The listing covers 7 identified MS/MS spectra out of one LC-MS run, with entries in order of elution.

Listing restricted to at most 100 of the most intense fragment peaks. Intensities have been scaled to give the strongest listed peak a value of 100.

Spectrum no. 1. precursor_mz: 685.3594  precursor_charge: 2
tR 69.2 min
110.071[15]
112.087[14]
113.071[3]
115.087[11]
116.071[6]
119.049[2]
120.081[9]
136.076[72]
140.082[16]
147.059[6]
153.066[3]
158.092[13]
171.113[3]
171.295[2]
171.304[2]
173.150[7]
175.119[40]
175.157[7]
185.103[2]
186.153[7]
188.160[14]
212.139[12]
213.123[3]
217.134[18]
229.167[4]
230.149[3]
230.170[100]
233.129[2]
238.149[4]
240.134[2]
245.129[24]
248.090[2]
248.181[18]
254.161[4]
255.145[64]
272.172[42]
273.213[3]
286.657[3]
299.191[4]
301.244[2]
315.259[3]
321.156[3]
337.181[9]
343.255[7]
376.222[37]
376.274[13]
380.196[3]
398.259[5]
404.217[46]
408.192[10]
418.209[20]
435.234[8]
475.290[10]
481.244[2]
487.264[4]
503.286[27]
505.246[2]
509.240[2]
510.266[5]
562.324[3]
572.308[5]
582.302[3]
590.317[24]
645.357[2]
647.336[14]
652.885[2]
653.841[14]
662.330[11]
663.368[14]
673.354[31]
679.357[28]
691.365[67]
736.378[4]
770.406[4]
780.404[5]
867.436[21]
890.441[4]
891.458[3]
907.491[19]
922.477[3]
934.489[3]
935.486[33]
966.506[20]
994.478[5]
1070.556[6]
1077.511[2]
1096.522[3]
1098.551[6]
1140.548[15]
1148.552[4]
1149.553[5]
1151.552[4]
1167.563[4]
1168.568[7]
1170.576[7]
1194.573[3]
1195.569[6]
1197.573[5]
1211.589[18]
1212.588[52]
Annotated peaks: 175.119: y1 +R, 272.172: y2 +P, 435.234: y3 +Y, 582.302: y4 +F, 679.357: y5 +P, 780.404: y6 +T, 867.436: y7 +S, 966.506: y8 +V, 404.217: b1 +[+229.1629]-C[+71.0371], 503.286: b2 +V, 590.317: b3 +S, 691.365: b4 +T, 935.486: b6 +PF, 1098.551: b7 +Y, 158.092: y1-NH3, 254.161: y2-H2O, 255.145: y2-NH3, 418.209: y3-NH3, 662.330: y5-NH3, 572.308: b3-H2O, 673.354: b4-H2O, 770.406: b5-H2O, 376.222: a1, 475.290: a2, 562.324: a3, 663.368: a4, 907.491: a6, 1070.556: a7, 217.134: internal PF-CO, 245.129: internal PF, 408.192: internal PFY, 505.246: internal PFYP, 509.240: internal TPFY, 112.087: imm. R-NH3, 120.081: imm. F, 136.076: imm. Y, 230.170: intact tag
Assignment: [+229.1629]-C[+71.0371]VSTPFYPR, 0.90
Measured neutral mass: 1368.704 Da

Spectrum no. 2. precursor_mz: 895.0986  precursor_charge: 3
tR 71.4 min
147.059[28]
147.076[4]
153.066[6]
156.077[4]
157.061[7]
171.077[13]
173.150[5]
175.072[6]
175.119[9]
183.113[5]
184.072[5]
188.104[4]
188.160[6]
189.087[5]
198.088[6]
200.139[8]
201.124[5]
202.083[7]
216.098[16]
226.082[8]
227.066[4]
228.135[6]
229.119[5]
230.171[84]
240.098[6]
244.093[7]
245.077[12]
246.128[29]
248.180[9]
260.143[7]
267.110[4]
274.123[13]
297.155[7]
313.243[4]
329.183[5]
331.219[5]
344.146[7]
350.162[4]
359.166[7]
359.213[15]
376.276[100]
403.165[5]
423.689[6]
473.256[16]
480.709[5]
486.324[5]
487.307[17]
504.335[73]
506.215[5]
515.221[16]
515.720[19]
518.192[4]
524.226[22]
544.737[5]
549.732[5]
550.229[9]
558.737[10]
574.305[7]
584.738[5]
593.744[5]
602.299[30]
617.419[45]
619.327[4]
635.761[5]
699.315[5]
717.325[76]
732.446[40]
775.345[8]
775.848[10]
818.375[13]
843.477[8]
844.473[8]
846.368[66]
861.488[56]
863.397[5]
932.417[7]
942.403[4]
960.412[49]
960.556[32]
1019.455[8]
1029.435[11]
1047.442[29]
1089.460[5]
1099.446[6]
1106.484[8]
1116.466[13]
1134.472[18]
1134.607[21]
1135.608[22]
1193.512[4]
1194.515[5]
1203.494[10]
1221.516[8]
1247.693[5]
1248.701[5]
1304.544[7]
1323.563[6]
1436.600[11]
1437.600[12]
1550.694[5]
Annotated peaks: 376.276: y1 +K[+229.1629], 504.335: y2 +Q, 617.419: y3 +L, 732.446: y4 +D, 861.488: y5 +E, 960.556: y6 +V, 1134.607: y7 +C[+71.0371], 1247.693: y8 +L, 359.213: b1 +[+229.1629]-E, 473.256: b2 +N, 602.299: b3 +E, 717.325: b4 +D, 846.368: b5 +E, 960.412: b6 +N, 1047.442: b7 +S, 1134.472: b8 +S, 1221.516: b9 +S, 1436.600: b11 +TN, 486.324: y2-H2O, 487.307: y2-NH3, 843.477: y5-H2O, 699.315: b4-H2O, 942.403: b6-H2O, 1029.435: b7-H2O, 1116.466: b8-H2O, 1203.494: b9-H2O, 1304.544: b10-H2O, 331.219: a1, 574.305: a3, 818.375: a5, 932.417: a6, 1019.455: a7, 1106.484: a8, 1193.512: a9, 147.076: internal SS-CO, 157.061: internal SS-H2O, 171.077: internal ST-H2O, 175.072: internal SS, 184.072: internal NS-H2O, 188.104: internal TN-CO, 189.087: internal ST, 198.088: internal TN-H2O, 200.139: internal NL-CO, 201.124: internal VE-CO, 202.083: internal NS, 216.098: internal TN, 226.082: internal NE-H2O, 227.066: internal ED-H2O, 228.135: internal NL, 229.119: internal VE, 244.093: internal NE, 245.077: internal ED, 246.128: internal C[+71.0371]V-CO, 274.123: internal C[+71.0371]V, 329.183: internal TNL, 344.146: internal VED, 403.165: internal C[+71.0371]VE, 518.192: internal C[+71.0371]VED, 230.171: intact tag, 844.473: y5-H2O 13C, 1135.608: y7 13C, 1194.515: a9 13C, 1248.701: y8 13C, 1437.600: b11 13C
Assignment: [+229.1629]-ENEDENSSSTNLC[+71.0371]VEDLQK[+229.1629], 0.90
Measured neutral mass: 2682.274 Da

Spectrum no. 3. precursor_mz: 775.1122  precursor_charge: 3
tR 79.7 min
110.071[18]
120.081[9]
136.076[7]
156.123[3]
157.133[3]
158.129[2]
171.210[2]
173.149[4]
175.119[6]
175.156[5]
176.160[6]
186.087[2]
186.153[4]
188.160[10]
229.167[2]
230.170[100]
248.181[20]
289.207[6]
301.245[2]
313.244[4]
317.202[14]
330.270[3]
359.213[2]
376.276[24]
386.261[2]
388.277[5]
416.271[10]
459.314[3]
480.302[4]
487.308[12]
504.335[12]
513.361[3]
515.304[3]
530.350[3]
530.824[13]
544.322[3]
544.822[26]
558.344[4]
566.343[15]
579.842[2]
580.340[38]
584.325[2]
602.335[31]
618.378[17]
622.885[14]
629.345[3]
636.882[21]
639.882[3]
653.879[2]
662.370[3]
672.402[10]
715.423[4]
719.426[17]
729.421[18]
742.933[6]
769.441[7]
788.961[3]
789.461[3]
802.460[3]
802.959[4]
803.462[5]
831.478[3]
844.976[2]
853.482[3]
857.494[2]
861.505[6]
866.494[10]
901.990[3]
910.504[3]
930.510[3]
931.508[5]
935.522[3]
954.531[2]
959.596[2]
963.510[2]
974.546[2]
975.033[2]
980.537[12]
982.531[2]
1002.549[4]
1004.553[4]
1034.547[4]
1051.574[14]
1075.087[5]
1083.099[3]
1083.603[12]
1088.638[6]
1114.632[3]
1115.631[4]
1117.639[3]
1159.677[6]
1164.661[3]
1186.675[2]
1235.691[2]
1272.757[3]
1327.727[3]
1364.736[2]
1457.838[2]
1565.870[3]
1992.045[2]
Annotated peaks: 376.276: y1 +K(tmt), 504.335: y2 +Q, 618.378: y3 +N, 719.426: y4 +T, 866.494: y5 +F, 980.537: y6 +N, 1051.574: y7 +A, 1164.661: y8 +I, 1235.691: y9 +A, 1364.736: y10 +E, 861.505: y11^2+ +K(tmt), 954.531: y13^2+ +AD, 317.202: b1 +(tmt)-S, 416.271: b2 +V, 487.308: b3 +A, 602.335: b4 +D, 959.596: b5 +K(tmt), 480.302: b5^2+, 1088.638: b6 +E, 544.822: b6^2+, 1159.677: b7 +A, 580.340: b7^2+, 1272.757: b8 +I, 636.882: b8^2+, 672.402: b9^2+ +A, 1457.838: b10 +N, 729.421: b10^2+, 802.959: b11^2+ +F, 853.482: b12^2+ +T, 910.504: b13^2+ +N, 963.510: y6-NH3, 1034.547: y7-NH3, 584.325: b4-H2O, 844.976: b12-NH3^2+, 901.990: b13-NH3^2+, 289.207: a1, 388.277: a2, 459.314: a3, 769.441: prec-NH3^3+, 186.087: internal AN, 558.344: internal K(tmt)EA, 120.081: imm. F, 230.170: intact tag, 803.462: b11^2+ 13C
Assignment: (tmt)-SVADK(tmt)EAIANFTNQK(tmt), 0.99
Modifications: a TMT 6/10/11-plex tag on the N-terminus, a TMT 6/10/11-plex tag on K5 and a TMT 6/10/11-plex tag on K15 | Precursor error: -0.2 ppm | Measured neutral mass: 2322.315 Da | Residues whose order the peaks leave open: none

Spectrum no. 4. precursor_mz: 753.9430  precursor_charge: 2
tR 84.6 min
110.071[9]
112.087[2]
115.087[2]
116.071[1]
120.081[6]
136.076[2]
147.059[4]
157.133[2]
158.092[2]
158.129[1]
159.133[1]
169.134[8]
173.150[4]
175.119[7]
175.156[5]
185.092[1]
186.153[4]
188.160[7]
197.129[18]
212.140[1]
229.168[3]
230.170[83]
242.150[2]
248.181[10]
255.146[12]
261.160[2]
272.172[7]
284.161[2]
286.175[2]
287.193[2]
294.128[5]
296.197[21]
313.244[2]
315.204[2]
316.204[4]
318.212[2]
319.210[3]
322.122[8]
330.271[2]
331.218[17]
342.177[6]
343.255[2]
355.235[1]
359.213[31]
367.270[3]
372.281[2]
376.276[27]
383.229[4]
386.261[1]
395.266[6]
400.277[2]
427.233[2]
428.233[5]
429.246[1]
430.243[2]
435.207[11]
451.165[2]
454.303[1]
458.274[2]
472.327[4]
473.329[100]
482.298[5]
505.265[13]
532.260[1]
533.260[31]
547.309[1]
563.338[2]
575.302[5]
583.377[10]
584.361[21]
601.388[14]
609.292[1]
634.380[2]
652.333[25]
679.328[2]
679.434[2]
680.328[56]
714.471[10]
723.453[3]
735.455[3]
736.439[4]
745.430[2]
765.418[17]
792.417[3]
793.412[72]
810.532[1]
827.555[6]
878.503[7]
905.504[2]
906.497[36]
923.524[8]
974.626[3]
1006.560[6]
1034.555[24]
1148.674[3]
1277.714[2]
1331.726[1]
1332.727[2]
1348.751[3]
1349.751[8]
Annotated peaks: 376.276: y1 +K[+229.1629], 473.329: y2 +P, 601.388: y3 +Q, 714.471: y4 +I, 827.555: y5 +L, 974.626: y6 +F, 1148.674: y7 +C[+71.0371], 359.213: b1 +[+229.1629]-E, 533.260: b2 +C[+71.0371], 680.328: b3 +F, 793.412: b4 +L, 906.497: b5 +I, 1034.555: b6 +Q, 583.377: y3-H2O, 584.361: y3-NH3, 810.532: y5-NH3, 331.218: a1, 505.265: a2, 652.333: a3, 765.418: a4, 878.503: a5, 1006.560: a6, 745.430: prec-NH3^2+, 242.150: internal IQ, 261.160: internal FL, 294.128: internal C[+71.0371]F-CO, 322.122: internal C[+71.0371]F, 355.235: internal LIQ, 435.207: internal C[+71.0371]FL, 120.081: imm. F, 230.170: intact tag
Assignment: [+229.1629]-EC[+71.0371]FLIQPK[+229.1629], 0.90
Measured neutral mass: 1505.871 Da

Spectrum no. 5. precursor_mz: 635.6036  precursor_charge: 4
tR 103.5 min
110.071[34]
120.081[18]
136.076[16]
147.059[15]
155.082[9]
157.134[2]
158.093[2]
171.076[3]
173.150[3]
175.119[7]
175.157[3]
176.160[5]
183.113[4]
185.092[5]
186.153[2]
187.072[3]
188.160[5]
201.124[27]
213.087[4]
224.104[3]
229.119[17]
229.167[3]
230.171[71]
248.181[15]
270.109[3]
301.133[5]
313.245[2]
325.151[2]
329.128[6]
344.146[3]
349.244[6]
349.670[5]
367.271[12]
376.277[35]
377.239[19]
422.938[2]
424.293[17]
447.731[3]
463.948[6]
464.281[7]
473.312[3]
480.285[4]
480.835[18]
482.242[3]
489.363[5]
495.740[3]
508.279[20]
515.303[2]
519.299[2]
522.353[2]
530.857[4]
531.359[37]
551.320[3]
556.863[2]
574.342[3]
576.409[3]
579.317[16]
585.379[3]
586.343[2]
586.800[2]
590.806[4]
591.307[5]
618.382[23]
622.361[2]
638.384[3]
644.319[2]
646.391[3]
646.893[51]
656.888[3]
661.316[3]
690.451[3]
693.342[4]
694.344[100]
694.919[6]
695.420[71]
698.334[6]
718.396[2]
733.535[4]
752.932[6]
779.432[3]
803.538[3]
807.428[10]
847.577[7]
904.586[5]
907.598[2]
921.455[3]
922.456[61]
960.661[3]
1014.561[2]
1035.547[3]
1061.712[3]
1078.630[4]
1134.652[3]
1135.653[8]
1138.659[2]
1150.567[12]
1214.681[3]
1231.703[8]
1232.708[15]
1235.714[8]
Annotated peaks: 376.277: y1 +K[+229.1629], 733.535: y2 +K[+229.1629], 367.271: y2^2+, 847.577: y3 +N, 424.293: y3^2+, 960.661: y4 +L, 480.835: y4^2+, 1061.712: y5 +T, 531.359: y5^2+, 618.382: y6^2+ +C[+71.0371], 646.893: y7^2+ +G, 695.420: y8^2+ +P, 463.948: y8^3+, 752.932: y9^2+ +D, 377.239: b1 +[+229.1629]-F, 508.279: b2 +M, 579.317: b3 +A, 694.344: b4 +D, 807.428: b5 +I, 922.456: b6 +D, 1035.547: b7 +L, 1150.567: b8 +D, 522.353: y5-H2O^2+, 638.384: y7-NH3^2+, 349.244: a1, 480.285: a2, 551.320: a3, 779.432: a5, 155.082: internal PG, 185.092: internal DP-CO, 187.072: internal AD, 201.124: internal DI-CO, 213.087: internal DP, 229.119: internal DI, 270.109: internal DPG, 329.128: internal PGC[+71.0371], 344.146: internal DID, 120.081: imm. F, 230.171: intact tag, 464.281: y8^3+ 13C
Assignment: [+229.1629]-FMADIDLDPGC[+71.0371]TLNK[+229.1629]K[+229.1629], 0.90
Measured neutral mass: 2538.385 Da

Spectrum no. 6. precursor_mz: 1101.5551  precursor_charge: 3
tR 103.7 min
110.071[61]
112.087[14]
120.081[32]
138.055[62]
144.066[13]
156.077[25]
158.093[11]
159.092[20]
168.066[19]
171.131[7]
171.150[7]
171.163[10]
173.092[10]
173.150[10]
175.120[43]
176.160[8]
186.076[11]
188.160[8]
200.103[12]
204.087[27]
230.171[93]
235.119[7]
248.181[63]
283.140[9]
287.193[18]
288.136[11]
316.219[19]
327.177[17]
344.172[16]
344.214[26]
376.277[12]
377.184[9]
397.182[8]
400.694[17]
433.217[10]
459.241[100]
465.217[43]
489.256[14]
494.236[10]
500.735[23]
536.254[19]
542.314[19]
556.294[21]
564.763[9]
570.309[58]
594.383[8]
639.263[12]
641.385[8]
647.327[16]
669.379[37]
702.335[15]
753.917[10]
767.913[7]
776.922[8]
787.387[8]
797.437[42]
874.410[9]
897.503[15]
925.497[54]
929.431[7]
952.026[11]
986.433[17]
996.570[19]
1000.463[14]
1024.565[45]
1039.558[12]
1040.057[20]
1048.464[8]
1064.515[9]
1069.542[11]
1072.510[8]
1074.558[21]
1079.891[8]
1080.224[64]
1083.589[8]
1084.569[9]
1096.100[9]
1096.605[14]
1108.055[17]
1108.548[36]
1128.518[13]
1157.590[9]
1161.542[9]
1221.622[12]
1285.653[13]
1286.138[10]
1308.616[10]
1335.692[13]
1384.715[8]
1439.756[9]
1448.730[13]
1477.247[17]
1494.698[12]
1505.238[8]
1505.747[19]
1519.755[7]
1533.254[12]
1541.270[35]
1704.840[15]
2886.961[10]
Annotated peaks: 175.120: y1 +R, 489.256: y3 +QW, 647.327: y5 +GT, 287.193: b1 +[+229.1629]-G, 344.214: b2 +G, 570.309: b4 +PE, 669.379: b5 +V, 797.437: b6 +Q, 925.497: b7 +Q, 1024.565: b8 +V, 767.913: b13^2+, 1039.558: b17^2+, 1096.100: b18^2+ +I, 158.093: y1-NH3, 344.172: y2-NH3, 787.387: y7-CH4SO, 1048.464: y9-CH4SO, 1161.542: y10-CH4SO, 1308.616: y11-CH4SO, 1494.698: y12-CH4SO, 1704.840: y14-CH4SO, 316.219: a2, 542.314: a4, 641.385: a5, 897.503: a7, 996.570: a8, 1080.224: prec-CH4SO^3+, 112.087: imm. R-NH3, 120.081: imm. F, 159.092: imm. W, 230.171: intact tag, 1040.057: b17^2+ 13C, 1096.605: b18^2+ 13C
Assignment: [+229.1629]-GGPEVQQVPAGERPLWFIC[+71.0371]SGM[+15.9949]GTQWR, 0.90
Measured neutral mass: 3301.643 Da

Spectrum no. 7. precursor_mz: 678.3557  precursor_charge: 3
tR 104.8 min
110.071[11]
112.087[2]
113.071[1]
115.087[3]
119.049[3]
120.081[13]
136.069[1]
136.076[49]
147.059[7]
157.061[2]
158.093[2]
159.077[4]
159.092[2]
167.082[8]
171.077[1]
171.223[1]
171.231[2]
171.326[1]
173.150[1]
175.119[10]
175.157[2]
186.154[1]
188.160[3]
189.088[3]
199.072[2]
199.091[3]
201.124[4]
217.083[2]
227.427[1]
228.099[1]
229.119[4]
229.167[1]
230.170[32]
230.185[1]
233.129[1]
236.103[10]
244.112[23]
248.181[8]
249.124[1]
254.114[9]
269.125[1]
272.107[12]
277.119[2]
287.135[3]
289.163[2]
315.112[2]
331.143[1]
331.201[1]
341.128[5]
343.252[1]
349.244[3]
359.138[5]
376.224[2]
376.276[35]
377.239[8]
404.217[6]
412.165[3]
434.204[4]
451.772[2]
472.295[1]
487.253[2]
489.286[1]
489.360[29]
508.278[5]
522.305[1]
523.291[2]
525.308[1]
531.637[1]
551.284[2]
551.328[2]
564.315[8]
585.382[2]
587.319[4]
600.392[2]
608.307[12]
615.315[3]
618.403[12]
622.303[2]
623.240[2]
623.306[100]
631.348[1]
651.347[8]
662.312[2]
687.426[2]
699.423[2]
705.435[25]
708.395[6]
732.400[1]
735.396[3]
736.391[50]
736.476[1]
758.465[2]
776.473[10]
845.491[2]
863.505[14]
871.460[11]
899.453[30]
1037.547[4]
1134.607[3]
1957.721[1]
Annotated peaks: 376.276: y1 +K[+229.1629], 489.360: y2 +L, 618.403: y3 +E, 705.435: y4 +S, 776.473: y5 +A, 863.505: y6 +S, 1037.547: y7 +C[+71.0371], 1134.607: y8 +P, 377.239: b1 +[+229.1629]-F, 508.278: b2 +M, 623.306: b3 +D, 736.391: b4 +L, 899.453: b5 +Y, 600.392: y3-H2O, 687.426: y4-H2O, 758.465: y5-H2O, 845.491: y6-H2O, 349.244: a1, 708.395: a4, 871.460: a5, 159.077: internal SA, 189.088: internal SE-CO, 199.072: internal SE-H2O, 201.124: internal DL-CO, 217.083: internal SE, 229.119: internal DL, 244.112: internal PC[+71.0371]-CO, 272.107: internal PC[+71.0371], 341.128: internal PC[+71.0371]S-H2O, 359.138: internal PC[+71.0371]S, 120.081: imm. F, 136.076: imm. Y, 230.170: intact tag
Assignment: [+229.1629]-FMDLYPC[+71.0371]SASELK[+229.1629], 0.90
Measured neutral mass: 2032.045 Da

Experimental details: Origin (species): Homo sapiens. Sample conditions: strain: HUDEP2; material: cells; mixed conditions: wild type and HBB knockout. The enzyme used for digestion was trypsin. Spectra were recorded on LTQ Orbitrap using HCD fragmentation.